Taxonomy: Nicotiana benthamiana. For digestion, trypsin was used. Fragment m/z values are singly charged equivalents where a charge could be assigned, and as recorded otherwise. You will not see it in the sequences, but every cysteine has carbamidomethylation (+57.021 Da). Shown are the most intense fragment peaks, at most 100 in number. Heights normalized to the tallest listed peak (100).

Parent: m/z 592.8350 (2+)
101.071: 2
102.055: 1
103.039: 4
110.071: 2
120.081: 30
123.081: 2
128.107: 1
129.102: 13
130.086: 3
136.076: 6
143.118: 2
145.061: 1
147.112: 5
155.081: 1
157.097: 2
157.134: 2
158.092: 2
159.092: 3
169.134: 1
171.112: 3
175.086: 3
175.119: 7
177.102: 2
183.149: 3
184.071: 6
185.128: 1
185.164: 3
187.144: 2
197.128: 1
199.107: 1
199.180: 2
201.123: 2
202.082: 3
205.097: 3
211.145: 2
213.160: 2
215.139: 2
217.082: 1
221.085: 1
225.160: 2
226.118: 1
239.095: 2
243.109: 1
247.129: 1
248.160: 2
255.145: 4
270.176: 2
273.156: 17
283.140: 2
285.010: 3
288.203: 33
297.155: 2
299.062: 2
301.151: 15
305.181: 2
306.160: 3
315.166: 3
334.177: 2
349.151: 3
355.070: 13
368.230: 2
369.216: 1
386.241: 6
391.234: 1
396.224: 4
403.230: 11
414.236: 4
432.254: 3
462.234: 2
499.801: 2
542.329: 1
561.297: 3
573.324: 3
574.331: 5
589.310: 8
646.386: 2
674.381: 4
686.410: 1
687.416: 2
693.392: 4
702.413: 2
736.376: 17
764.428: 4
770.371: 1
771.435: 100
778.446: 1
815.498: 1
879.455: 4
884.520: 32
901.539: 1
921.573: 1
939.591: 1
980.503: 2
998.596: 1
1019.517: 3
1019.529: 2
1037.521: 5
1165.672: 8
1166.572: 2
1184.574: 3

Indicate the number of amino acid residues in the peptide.
It has 12 residues.

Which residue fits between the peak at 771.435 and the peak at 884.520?
The gap amounts to 113.085; the matching residue is leucine or isoleucine (L/I) at residue mass 113.084.

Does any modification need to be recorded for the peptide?
Negative.

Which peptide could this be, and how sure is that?
GSGVLPLEVGTR - confident, 99%

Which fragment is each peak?
ion	m/z
imm(E)	102.06
b2	145.06
y1-NH3	158.09
y1	175.12
b3-H2O	184.07
b3	202.08
a4	273.16
b4-H2O	283.14
b4	301.15
a5	386.24
b5-H2O	396.22
b5	414.24
y4	432.25
y5	561.30
y6	674.38
y7	771.44
y8	884.52

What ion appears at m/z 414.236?
Identity of m/z 414.236: b5 - the first 5 residues (GSGVL), charge 1+.

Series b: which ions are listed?
b2, b3, b4 and b5.

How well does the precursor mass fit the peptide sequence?
The deviation from the calculated m/z of 592.8353 is -0.5 ppm.